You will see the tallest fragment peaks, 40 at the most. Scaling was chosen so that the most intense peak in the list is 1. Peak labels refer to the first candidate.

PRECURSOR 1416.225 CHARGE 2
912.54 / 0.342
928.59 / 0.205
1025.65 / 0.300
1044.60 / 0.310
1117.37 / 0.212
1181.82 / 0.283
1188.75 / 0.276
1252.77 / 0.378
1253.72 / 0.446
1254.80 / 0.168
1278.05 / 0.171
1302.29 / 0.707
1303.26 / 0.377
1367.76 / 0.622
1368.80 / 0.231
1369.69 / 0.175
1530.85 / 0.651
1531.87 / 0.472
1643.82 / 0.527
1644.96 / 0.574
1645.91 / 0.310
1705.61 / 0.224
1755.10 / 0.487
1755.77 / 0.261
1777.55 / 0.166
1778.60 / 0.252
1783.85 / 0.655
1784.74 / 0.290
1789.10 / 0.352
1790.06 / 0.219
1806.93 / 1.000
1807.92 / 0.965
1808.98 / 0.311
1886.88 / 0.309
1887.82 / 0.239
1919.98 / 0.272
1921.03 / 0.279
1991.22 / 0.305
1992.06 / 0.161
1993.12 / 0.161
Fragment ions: 1044.60 [y10]; 1252.77 [y12]; 1367.76 [y13]; 1530.85 [y14]; 1643.82 [y15]; 1806.93 [y16]; 1919.98 [y17]; 1991.22 [y18]; 1117.37 [y20^2+]; 1302.29 [y24^2+]; 912.54 [b9]; 1025.65 [b10]; 1188.75 [b11]; 928.59 [y9-17]; 1181.82 [y11 or y21^2+]; 1368.80 [y13 13C]; 1531.87 [y14 13C]; 1644.96 [y15 13C]; 1807.92 [y16 13C]; 1921.03 [y17 13C]; 1992.06 [y18 13C]
Best candidate: LDLAGELEAIYLYDAHVQATDNVVAK (prob. 0.90)
Mods: none
Elemental formula: C127H199N31O42
Calculated monoisotopic mass: 2830.4389 Da
Explained intensity: 62%
Stretches of unproven order: L1-D2, L3-E6, L7-E8, A15-H16, V17-K26

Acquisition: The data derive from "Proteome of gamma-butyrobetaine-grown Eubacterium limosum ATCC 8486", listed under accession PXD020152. The origin of the sample is Eubacterium limosum. Sample details: strain: ATCC 8486; genome: CP019962.1; material: cells; treatment: gamma-butyrobetaine as growth substrate; dose: 50 mM; medium: defined anaerobic low salt medium. Digestion of the proteins employed trypsin. The instrument in this experiment was Orbitrap Fusion. Fragment m/z values are accurate only to about 0.5.